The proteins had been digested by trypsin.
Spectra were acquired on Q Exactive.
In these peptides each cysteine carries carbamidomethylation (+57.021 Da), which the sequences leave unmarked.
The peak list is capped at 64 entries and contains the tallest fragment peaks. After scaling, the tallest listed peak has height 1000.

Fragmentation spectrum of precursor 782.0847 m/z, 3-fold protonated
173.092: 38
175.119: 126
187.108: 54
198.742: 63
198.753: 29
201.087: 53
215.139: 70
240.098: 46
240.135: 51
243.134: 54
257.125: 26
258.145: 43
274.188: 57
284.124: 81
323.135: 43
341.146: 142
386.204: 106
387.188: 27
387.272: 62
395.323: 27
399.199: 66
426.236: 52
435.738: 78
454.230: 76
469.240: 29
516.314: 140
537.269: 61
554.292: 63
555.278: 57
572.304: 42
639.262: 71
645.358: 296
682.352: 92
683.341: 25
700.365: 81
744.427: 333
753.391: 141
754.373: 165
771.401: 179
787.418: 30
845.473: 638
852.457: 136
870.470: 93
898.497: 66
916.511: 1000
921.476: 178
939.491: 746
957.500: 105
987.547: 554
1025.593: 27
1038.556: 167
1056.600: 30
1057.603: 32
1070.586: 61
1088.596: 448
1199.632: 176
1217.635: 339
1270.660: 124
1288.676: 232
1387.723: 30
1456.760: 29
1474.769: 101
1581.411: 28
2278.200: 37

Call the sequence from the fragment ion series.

Given a precursor m/z of 782.0847 and a charge of 3+, the neutral mass equals 2343.232 Da.

With water plus a proton (19.018) as the starting point, the y ladder from the C-terminus reads:
y1 175.119: +156.101 = R
y2 274.188: +99.069 = V
y3 387.272: +113.084 = L/I
y4 516.314: +129.042 = E
y5 645.358: +129.044 = E
y6 744.427: +99.069 = V
y7 845.473: +101.046 = T
y8 916.511: +71.038 = A
y9 987.547: +71.036 = A
y10 1088.596: +101.049 = T
y11 1217.635: +129.039 = E
y12 1288.676: +71.041 = A
y? 1474.769: +186.093 = a gap that could be W, or S + V
End of the y ladder to MH+: 869.47 = an unresolved gap

b series, N-terminal residue first, counted from a proton (1.007):
b2 257.125: +256.118 = possibly Q + Q
b? 572.304: +315.179 = an unresolved gap
b? 700.365: +128.061 = Q
b? 771.401: +71.036 = A
b? 870.470: +99.069 = V
b? 957.500: +87.030 = S

Between the cleavages of b 957.500 and y 1288.676, by the precursor mass: 99.07 = V

Result: <256.118><315.179>QAVSVAETAATVEELVR, incomplete where a mass is shown. Mass does not tell L from I, so L stands for either.

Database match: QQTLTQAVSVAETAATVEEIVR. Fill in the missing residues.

QQ accounts for the 256.118 gap (calc. 256.117).
TLT accounts for the 315.179 gap (calc. 315.179).
Whole peptide: calculated 2343.228 Da, measured 2343.232.

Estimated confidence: 0.99
Marked peaks: int(TA) (173.092); y1 (175.119); int(VS) (187.108); int(AE) (201.087); int(TL) (215.139); b2-NH3 (240.098); int(AVS-H2O) (240.135); int(EI) (243.134); b2 (257.125); int(AVS) (258.145); y2 (274.188); b3-NH3 (341.146); int(QAVS) (386.204); int(SVAE) (387.188); y3 (387.272); b4-NH3 (454.230); y4 (516.314); b5-H2O (554.292); b5-NH3 (555.278); b5 (572.304); y5 (645.358); b6-H2O (682.352); b6-NH3 (683.341); b6 (700.365); y6 (744.427); b7-H2O (753.391); b7-NH3 (754.373); b7 (771.401); y7 (845.473); b8-H2O (852.457); b8 (870.470); y8-H2O (898.497); y8 (916.511); b9-H2O (939.491); b9 (957.500); y9 (987.547); b10-H2O (1038.556); y10-H2O (1070.586); y10 (1088.596); y11-H2O (1199.632); y11 (1217.635); y12-H2O (1270.660); y12 (1288.676); y14-H2O (1456.760); y14 (1474.769)